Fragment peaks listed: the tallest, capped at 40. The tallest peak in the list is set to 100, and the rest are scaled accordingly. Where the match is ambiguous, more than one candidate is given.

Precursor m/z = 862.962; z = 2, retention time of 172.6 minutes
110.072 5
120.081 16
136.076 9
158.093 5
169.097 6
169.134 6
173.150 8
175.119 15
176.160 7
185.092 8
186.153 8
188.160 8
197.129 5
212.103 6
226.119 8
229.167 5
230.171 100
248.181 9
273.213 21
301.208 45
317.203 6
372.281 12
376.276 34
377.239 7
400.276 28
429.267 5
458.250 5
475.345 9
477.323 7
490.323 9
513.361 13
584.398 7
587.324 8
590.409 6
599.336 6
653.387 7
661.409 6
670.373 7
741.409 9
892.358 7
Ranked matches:
#1 (tmt)-AVLAGNC(cam)FGFIGNR (0.90)
Formula: C74[13C]4H122N21[15N]O20S | Theoretical neutral mass: 1723.9031 Da | Taxon: Emiliania huxleyi | Precursor neutral mass: 1723.909 Da | Residues the ladder does not order: G5-N13
Matched peaks:
110.072 5 unknown
120.081 16 imm. F
136.076 9 unknown
158.093 5 y1-NH3
169.097 6 unknown
169.134 6 unknown
173.150 8 unknown
175.119 15 y1
176.160 7 unknown
185.092 8 unknown
186.153 8 unknown
188.160 8 unknown
197.129 5 unknown
212.103 6 unknown
226.119 8 unknown
229.167 5 unknown
230.171 100 cleaved tag
248.181 9 unknown
273.213 21 a1
301.208 45 b1
317.203 6 unknown
372.281 12 a2
376.276 34 unknown
377.239 7 unknown
400.276 28 b2
429.267 5 unknown
458.250 5 unknown
475.345 9 unknown
477.323 7 unknown
490.323 9 unknown
513.361 13 b3
584.398 7 b4
587.324 8 unknown
590.409 6 unknown
599.336 6 unknown
653.387 7 unknown
661.409 6 unknown
670.373 7 unknown
741.409 9 unknown
892.358 7 unknown

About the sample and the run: The sample comes from Emiliania huxleyi. Protease: trypsin. Recorded with HCD fragmentation (instrument: Q Exactive HF).